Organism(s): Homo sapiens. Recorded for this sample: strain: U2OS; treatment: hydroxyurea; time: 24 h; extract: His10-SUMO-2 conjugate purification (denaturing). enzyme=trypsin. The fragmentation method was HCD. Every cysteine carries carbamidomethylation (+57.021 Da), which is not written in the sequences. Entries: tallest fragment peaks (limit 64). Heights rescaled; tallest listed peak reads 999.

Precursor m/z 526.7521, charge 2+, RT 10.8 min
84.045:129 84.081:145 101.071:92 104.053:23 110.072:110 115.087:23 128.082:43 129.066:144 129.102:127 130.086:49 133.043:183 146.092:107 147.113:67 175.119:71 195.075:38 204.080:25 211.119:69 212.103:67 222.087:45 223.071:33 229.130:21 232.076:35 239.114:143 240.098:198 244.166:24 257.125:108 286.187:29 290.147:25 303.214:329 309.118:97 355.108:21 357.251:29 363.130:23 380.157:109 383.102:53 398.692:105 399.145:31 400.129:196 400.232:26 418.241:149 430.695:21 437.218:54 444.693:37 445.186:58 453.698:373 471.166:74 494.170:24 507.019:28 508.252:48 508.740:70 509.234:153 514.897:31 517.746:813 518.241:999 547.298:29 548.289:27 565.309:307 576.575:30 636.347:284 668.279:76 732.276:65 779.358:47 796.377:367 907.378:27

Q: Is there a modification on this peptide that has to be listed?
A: None to report.

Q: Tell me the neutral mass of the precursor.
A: Evaluating 2 × (m/z − 1.00728) gives 1051.490 Da.

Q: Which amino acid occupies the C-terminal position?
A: K = lysine.

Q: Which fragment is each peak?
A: [(84.045, "imm(Q-NH3)"), (84.081, "imm(K-NH3)"), (101.071, "a1"), (129.102, "y1-H2O"), (130.086, "y1-NH3"), (133.043, "imm(C(cam))"), (147.113, "y1"), (204.080, "internal-CA-CO"), (229.130, "a2"), (232.076, "internal-CA"), (239.114, "b2-H2O"), (240.098, "b2-NH3"), (257.125, "b2"), (286.187, "y2-NH3"), (303.214, "y2"), (398.692, "y6^2"), (399.145, "b3-H2O"), (400.129, "b3-NH3"), (400.232, "y3-H2O"), (418.241, "y3"), (444.693, "b7-H2O^2"), (445.186, "b7-NH3^2"), (453.698, "b7^2"), (471.166, "b4-NH3"), (494.170, "internal-CAFD"), (517.746, "p-H2O^2"), (518.241, "p-NH3^2"), (547.298, "y4-H2O"), (565.309, "y4"), (636.347, "y5"), (732.276, "b6-H2O"), (796.377, "y6")]

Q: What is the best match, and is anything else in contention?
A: QQCAFDRK - confident, 99%

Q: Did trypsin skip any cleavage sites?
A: 1 found, after R7.